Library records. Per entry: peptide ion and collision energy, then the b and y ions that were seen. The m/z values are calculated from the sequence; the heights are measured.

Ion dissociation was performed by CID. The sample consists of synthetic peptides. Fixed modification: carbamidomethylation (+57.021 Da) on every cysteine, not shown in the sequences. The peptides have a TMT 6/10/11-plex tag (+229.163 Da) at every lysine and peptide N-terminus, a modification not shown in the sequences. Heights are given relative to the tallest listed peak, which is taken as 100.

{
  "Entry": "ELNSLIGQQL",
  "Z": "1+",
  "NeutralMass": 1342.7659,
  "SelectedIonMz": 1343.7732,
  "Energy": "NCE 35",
  "m_z": [472.297, 558.325, 586.340, 673.372, 758.441, 786.456, 872.484, 899.540, 956.561, 985.568, 1084.620, 1212.679],
  "I": [6, 3, 18, 30, 16, 65, 1, 100, 25, 2, 65, 62],
  "label": ["b2", "y5", "b3", "b4", "y7", "b5", "y8", "b6", "b7", "y9", "b8", "b9"]
}

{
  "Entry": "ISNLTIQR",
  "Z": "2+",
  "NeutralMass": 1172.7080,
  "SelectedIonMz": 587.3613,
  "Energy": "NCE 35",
  "m_z": [175.119, 303.178, 315.700, 343.254, 416.262, 430.286, 517.309, 544.329, 630.393, 657.413, 744.436, 758.461, 831.468, 871.545, 999.604],
  "I": [13, 4, 21, 29, 6, 9, 10, 19, 10, 30, 11, 62, 100, 49, 41],
  "label": ["y1", "y2", "y5++", "b1", "y3", "b2", "y4", "b3", "y5", "b4", "y6", "b5", "y7", "b6", "b7"]
}

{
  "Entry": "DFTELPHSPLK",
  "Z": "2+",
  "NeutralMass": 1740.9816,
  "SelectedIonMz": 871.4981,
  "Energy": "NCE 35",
  "m_z": [345.197, 376.276, 454.282, 489.360, 492.266, 575.345, 578.795, 586.413, 593.313, 673.445, 683.864, 699.403, 722.356, 810.503, 835.440, 907.556, 932.493, 1020.640, 1069.552, 1149.683, 1156.584, 1250.731, 1366.720, 1397.799],
  "I": [8, 18, 1, 3, 5, 2, 1, 56, 7, 32, 1, 10, 55, 11, 100, 93, 4, 16, 18, 4, 22, 6, 9, 7],
  "label": ["b1", "y1", "y6++", "y2", "b2", "y8++", "b8++", "y3", "b3", "y4", "b10++", "y10++", "b4", "y5", "b5", "y6", "b6", "y7", "b7", "y8", "b8", "y9", "b10", "y10"]
}

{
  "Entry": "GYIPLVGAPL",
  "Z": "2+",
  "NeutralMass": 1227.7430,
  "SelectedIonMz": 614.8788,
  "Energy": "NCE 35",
  "m_z": [229.155, 357.213, 456.282, 563.339, 666.419, 773.476, 872.544, 929.566, 1000.603],
  "I": [51, 4, 5, 4, 3, 6, 11, 2, 100],
  "label": ["y2", "y4", "y5", "b3", "y7", "b5", "b6", "b7", "b8"]
}

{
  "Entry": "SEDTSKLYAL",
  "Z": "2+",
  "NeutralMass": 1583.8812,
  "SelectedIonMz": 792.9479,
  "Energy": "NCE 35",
  "m_z": [317.202, 446.245, 553.808, 561.272, 610.350, 634.850, 662.319, 691.882, 727.401, 749.352, 836.544, 923.576, 1024.624, 1106.609, 1139.651, 1219.693, 1268.694],
  "I": [2, 7, 29, 47, 50, 1, 5, 100, 86, 3, 3, 4, 36, 2, 6, 1, 3],
  "label": ["b1", "b2", "b6++", "b3", "b7++", "y9++", "b4", "b8++", "b9++", "b5", "y5", "y6", "y7", "b6", "y8", "b7", "y9"]
}

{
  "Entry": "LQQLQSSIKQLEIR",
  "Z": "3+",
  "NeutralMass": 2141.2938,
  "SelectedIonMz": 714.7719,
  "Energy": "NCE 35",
  "m_z": [288.203, 343.254, 417.246, 471.313, 508.327, 530.330, 564.869, 599.371, 608.385, 651.901, 658.388, 742.964, 772.472, 806.993, 836.501, 840.514, 863.535, 900.531, 928.056, 984.598, 1014.578, 1015.646, 1127.662, 1128.730, 1302.794],
  "I": [17, 5, 1, 6, 1, 1, 2, 12, 2, 4, 3, 7, 6, 14, 6, 4, 13, 14, 100, 13, 2, 5, 2, 2, 2],
  "label": ["y2", "b1", "y3", "b2", "y6++", "y4", "y7++", "b3", "y8++", "y9++", "y5", "b9++", "y11++", "b10++", "y12++", "b5", "b11++", "y13++", "b12++", "b13++", "b7", "y6", "b8", "y7", "y9"]
}

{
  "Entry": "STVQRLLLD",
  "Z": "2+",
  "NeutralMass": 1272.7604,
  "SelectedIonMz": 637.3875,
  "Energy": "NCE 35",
  "m_z": [247.129, 317.202, 379.232, 401.243, 418.250, 457.785, 473.297, 479.290, 514.327, 517.318, 570.869, 645.377, 757.457, 801.478, 856.525, 914.562, 957.573, 1027.646],
  "I": [3, 5, 1, 27, 7, 17, 2, 1, 87, 18, 100, 5, 4, 2, 7, 2, 9, 7],
  "label": ["y2", "b1", "y6++", "b5++", "b2", "b6++", "y4", "y8++", "b7++", "b3", "b8++", "b4", "y6", "b5", "y7", "b6", "y8", "b7"]
}

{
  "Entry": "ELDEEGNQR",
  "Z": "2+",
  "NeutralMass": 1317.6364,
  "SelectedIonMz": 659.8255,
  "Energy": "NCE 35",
  "m_z": [303.178, 359.213, 366.667, 417.220, 472.297, 474.242, 587.324, 603.284, 716.366, 732.327, 845.409, 847.354, 902.430, 960.438, 1016.473, 1144.532],
  "I": [3, 16, 1, 1, 11, 40, 100, 28, 32, 85, 46, 14, 8, 21, 14, 14],
  "label": ["y2", "b1", "y6++", "y3", "b2", "y4", "b3", "y5", "b4", "y6", "b5", "y7", "b6", "y8", "b7", "b8"]
}

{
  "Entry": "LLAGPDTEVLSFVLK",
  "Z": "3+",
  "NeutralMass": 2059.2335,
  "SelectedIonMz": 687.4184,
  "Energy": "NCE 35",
  "m_z": [343.254, 376.276, 468.310, 489.360, 517.844, 527.375, 582.365, 584.397, 588.428, 632.889, 735.497, 796.477, 802.958, 822.529, 859.500, 897.524, 935.613, 1026.567, 1125.635, 1238.719],
  "I": [1, 100, 1, 76, 1, 3, 3, 1, 43, 3, 9, 1, 1, 8, 1, 3, 3, 4, 3, 3],
  "label": ["b1", "y1", "y6++", "y2", "y7++", "b3", "y8++", "b4", "y3", "y9++", "y4", "b6", "y13++", "y5", "y14++", "b7", "y6", "b8", "b9", "b10"]
}

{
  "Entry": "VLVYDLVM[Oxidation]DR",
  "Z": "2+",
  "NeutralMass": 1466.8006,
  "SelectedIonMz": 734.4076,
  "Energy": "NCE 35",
  "m_z": [329.239, 442.323, 541.391, 649.334, 704.454, 819.481, 927.424, 932.565, 1026.492, 1031.634, 1139.577, 1293.696],
  "I": [18, 18, 27, 55, 27, 100, 18, 18, 9, 18, 18, 18],
  "label": ["b1", "b2", "b3", "y5", "b4", "b5", "y7", "b6", "y8", "b7", "y9", "b9"]
}